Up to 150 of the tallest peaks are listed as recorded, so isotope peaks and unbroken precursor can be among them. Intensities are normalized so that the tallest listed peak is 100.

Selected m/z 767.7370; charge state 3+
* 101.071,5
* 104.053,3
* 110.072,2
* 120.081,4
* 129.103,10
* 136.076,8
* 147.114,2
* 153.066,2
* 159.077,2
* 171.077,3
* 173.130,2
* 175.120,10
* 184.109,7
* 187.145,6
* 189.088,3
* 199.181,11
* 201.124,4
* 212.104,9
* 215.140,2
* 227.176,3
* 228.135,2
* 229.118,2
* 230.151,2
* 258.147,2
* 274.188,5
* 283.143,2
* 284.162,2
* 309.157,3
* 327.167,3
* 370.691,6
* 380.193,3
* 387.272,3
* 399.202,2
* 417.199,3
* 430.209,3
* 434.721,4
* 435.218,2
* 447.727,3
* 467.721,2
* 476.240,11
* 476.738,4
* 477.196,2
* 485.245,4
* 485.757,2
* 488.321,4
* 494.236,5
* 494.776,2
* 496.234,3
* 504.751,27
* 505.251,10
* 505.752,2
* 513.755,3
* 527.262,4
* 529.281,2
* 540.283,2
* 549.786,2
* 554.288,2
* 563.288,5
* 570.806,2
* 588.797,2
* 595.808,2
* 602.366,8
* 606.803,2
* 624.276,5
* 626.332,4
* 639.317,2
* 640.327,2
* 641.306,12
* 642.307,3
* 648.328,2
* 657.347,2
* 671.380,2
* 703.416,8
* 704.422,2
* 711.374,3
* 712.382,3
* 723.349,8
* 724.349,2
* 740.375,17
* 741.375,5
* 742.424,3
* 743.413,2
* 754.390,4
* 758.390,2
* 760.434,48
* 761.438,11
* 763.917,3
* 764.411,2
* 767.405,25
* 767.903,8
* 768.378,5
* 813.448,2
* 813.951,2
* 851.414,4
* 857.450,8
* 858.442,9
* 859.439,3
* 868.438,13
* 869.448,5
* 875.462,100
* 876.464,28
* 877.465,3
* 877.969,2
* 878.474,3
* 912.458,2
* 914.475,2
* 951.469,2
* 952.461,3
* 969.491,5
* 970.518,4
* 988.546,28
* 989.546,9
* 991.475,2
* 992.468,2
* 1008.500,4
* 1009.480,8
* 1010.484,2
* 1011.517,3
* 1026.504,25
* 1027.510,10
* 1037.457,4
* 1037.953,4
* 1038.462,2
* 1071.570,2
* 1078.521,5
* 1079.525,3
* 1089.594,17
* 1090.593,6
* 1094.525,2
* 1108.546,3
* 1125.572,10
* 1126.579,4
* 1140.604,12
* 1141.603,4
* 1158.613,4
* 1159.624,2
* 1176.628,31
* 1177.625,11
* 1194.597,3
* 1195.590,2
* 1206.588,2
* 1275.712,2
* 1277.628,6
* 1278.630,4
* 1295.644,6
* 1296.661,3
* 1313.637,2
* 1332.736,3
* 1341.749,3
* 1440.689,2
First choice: NPPNAFVQTGVSTIDGTNTLVR
ID confidence: probable
Chemical formula: C99H161N29O34; Calculated mass: 2300.1761 Da; Mass error: +5.7 ppm; Backbone bonds with an ion: 19 of 21; From protein: A-type ATP synthase subunit B (atpB, Q6LYE6); Position in protein: 127-148; Protein's organism: Methanococcus maripaludis; Precursor neutral mass: 2300.189 Da
Fragment ions: 101.071 immonium Q, 120.081 immonium F, 159.077 internal TG, 171.077 internal ST-H2O, 175.120 y(1), 184.109 a(2), 187.145 internal TI-CO, 189.088 internal ST, 201.124 internal ID-CO, 212.104 b(2), 215.140 internal TI, 228.135 internal VQ, 229.118 internal ID, 258.147 internal TGV, 274.188 y(2), 283.143 internal PNA, 309.157 b(3), 380.193 internal PPNA, 387.272 y(3), 417.199 internal STID, 430.209 internal PNAF, 488.321 y(4), 494.236 b(5), 494.776 y(9)²⁺, 527.262 internal PPNAF, 529.281 internal PNAFV, 602.366 y(5), 624.276 b(6)-NH3, 626.332 internal PPNAFV, 641.306 b(6), 642.307 b(6) 13C, 703.416 y(6), 704.422 y(6) 13C, 712.382 a(7), 723.349 b(7)-NH3, 724.349 b(7)-NH3 13C, 740.375 b(7), 741.375 b(7) 13C, 742.424 y(7)-H2O, 743.413 y(7)-NH3, 760.434 y(7), 761.438 y(7) 13C, 851.414 b(8)-NH3, 857.450 y(8)-H2O, 858.442 y(8)-NH3, 859.439 y(8)-NH3 13C, 868.438 b(8), 869.448 b(8) 13C, 875.462 y(8), 876.464 y(8) 13C, 877.465 y(8) 13C2, 878.474 y(8) 13C3, 951.469 b(9)-H2O, 952.461 b(9)-NH3, 969.491 b(9), 988.546 y(9), 989.546 y(9) 13C, 1008.500 b(10)-H2O, 1009.480 b(10)-NH3, 1010.484 b(10)-NH3 13C, 1026.504 b(10), 1027.510 b(10) 13C, 1089.594 y(10), 1090.593 y(10) 13C, 1108.546 b(11)-NH3, 1125.572 b(11), 1126.579 b(11) 13C, 1158.613 y(11)-H2O, 1159.624 y(11)-H2O 13C, 1176.628 y(11), 1177.625 y(11) 13C, 1194.597 b(12)-H2O, 1295.644 b(13)-H2O
Looks chimeric with: IIGDNTDMYAQGYFAYDSKK (3+), giving 147.114 y(1), 227.176 b(2), 711.374 y(6), 1078.521 y(9), 1206.588 y(10), 1277.628 y(11), 1440.689 y(12)

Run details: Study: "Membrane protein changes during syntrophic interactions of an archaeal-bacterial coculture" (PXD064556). The study covers Nitratidesulfovibrio vulgaris str. Hildenborough and Methanococcus maripaludis S2. Sample conditions: material: whole cells; medium: CCMA medium, anaerobic, 37 °C; time: stationary phase. For digestion, trypsin was used. Which instrument and fragmentation? Orbitrap Exploris 480 and HCD.